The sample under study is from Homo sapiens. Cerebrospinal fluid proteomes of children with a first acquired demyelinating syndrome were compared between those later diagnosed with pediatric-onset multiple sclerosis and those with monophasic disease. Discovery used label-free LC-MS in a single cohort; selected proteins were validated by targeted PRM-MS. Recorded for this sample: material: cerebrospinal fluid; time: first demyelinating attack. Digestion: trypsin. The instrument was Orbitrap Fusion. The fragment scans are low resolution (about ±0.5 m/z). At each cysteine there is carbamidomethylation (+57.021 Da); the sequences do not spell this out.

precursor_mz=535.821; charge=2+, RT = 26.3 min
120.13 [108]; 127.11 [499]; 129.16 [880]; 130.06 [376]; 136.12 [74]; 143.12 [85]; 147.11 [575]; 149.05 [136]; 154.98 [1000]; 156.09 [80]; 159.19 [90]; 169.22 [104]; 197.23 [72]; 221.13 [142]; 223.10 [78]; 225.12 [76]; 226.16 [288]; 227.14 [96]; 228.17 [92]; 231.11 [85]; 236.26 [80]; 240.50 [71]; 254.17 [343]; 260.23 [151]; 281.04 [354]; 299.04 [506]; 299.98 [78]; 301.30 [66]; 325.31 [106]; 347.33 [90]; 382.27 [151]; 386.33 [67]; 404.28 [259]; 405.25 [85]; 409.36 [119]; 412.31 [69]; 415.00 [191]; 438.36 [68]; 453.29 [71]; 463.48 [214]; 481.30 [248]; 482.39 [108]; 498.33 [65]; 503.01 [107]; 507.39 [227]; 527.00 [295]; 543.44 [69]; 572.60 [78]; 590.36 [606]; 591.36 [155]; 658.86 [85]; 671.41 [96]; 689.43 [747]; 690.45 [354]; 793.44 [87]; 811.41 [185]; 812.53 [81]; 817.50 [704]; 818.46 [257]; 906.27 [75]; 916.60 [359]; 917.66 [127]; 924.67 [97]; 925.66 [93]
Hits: {"GPVKVWGSIK": "99%"}
PTMs: none | Chemical formula: C51H83N13O12 | Explained intensity: 71% | Cleavages seen: 9 of 9 | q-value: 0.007 | Source protein: Superoxide dismutase [Cu-Zn] (SOD1, P00441) | Organism: Homo sapiens | Observed mass: 1069.627 Da
Labelled peaks: 147.11 y1 | 260.23 y2 | 347.33 y3 | 404.28 y4 | 590.36 y5 | 689.43 y6 | 817.50 y7 | 409.36 y7²⁺ | 916.60 y8 | 507.39 y9²⁺ | 154.98 b2 | 254.17 b3 | 382.27 b4 | 481.30 b5 | 811.41 b8 | 924.67 b9 | 129.16 y1-H2O | 386.33 y4-H2O | 671.41 y6-H2O | 498.33 y9-H2O²⁺ | 793.44 b8-H2O | 127.11 a2 | 226.16 a3 | 453.29 a5 | 527.00 p-H2O²⁺ | 159.19 imm W | 405.25 y4 isotope | 482.39 b5 isotope | 591.36 y5 isotope | 690.45 y6 isotope | 812.53 b8 isotope | 818.46 y7 isotope | 917.66 y8 isotope